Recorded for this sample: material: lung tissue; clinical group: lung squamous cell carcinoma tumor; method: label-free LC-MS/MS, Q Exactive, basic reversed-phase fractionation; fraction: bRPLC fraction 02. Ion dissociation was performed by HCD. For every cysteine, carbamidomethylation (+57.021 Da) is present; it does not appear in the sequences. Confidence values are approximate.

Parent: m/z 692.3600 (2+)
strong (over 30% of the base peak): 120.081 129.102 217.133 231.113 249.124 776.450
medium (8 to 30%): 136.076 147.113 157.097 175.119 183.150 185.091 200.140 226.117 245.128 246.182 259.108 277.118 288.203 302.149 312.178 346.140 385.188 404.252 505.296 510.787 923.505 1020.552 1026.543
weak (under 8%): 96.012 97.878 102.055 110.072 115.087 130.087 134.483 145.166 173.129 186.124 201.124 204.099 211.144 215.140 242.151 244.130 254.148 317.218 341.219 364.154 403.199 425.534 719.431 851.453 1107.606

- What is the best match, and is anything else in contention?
  EFSPFGTITSAKV
Estimated confidence: secure

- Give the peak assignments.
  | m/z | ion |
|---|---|
| 120.081 | immonium F |
| 249.124 | a2 |
| 217.133 | int. PF-CO |
| 776.450 | y8 |
| 246.182 | y2 |
| 277.118 | b2 |
| 505.296 | y5 |
| 404.252 | y4 |
| 259.108 | b2-H2O |
| 245.128 | int. PF |
| 157.097 | int. SP-CO |
| 200.140 | int. AK |
| 185.091 | int. SP |
| 302.149 | int. PFG |
| 510.787 | y10++ |
| 346.140 | b3-H2O |
| 317.218 | y3 |
| 403.199 | int. PFGT |
| 719.431 | y7 |
| 1107.606 | y11 |
| 102.055 | a1 |
| 215.140 | int. TI |
| 364.154 | b3 |